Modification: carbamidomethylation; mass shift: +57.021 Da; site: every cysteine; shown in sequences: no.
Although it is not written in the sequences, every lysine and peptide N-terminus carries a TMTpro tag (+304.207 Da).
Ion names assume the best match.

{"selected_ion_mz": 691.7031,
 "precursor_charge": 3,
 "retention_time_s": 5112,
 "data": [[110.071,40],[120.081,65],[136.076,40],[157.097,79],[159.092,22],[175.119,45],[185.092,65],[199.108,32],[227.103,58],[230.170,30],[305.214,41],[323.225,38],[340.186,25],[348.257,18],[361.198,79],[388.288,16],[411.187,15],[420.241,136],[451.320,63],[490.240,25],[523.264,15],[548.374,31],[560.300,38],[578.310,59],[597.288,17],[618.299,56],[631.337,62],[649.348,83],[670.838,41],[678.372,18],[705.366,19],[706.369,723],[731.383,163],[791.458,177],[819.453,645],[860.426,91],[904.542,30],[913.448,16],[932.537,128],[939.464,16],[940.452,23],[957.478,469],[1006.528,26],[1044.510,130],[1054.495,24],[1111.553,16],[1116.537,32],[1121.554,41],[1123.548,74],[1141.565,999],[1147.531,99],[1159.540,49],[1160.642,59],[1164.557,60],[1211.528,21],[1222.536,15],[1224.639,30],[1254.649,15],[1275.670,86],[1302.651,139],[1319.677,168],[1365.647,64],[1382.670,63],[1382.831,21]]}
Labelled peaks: 175.119 = y1 +R; 361.198 = y2 +W; 490.240 = y3 +E; 618.299 = y4 +Q; 731.383 = y5 +L; 860.426 = y6 +E; 957.478 = y7 +P; 1044.510 = y8 +S; 1141.565 = y9 +P; 1254.649 = y10 +I; 420.241 = b1 +N(deam); 578.310 = b3 +GT; 649.348 = b4 +A; 706.369 = b5 +G; 819.453 = b6 +L; 932.537 = b7 +I; 939.464 = y7-H2O; 940.452 = y7-NH3; 1123.548 = y9-H2O; 560.300 = b3-H2O; 631.337 = b4-H2O; 678.372 = a5; 791.458 = a6; 904.542 = a7; 157.097 = internal-PS-CO; 185.092 = internal-PS; 199.108 = internal-PE-CO; 227.103 = internal-PE; 340.186 = internal-PEL; 411.187 = internal-PSPE; 597.288 = internal-PELQE; 159.092 = imm W; 305.214 = cleaved tag
Top hit: N(deam)GTAGLIPSPELQEWR, secure, 99%
Calculated mass: 2072.0863 Da | Mass error: +0.6 ppm | Bonds covered: 14 of 15 | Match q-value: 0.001 | From protein: Peripheral plasma membrane protein CASK (Cask, Q62915) | Residues: 654-669 | Species: Rattus norvegicus | Observed mass: 2072.087 Da | Order not fixed by the main ion series: G2-T3

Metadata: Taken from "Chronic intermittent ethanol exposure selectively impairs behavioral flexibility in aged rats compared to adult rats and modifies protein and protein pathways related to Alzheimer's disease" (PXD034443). The sample was taken from Rattus norvegicus. The sample: material: hippocampus; time: young adult (8 weeks old at start); tmt mix: ethanol gavage and water gavage rats; fraction: 19. Protease used: trypsin. Mass spectrometer used: Q Exactive HF.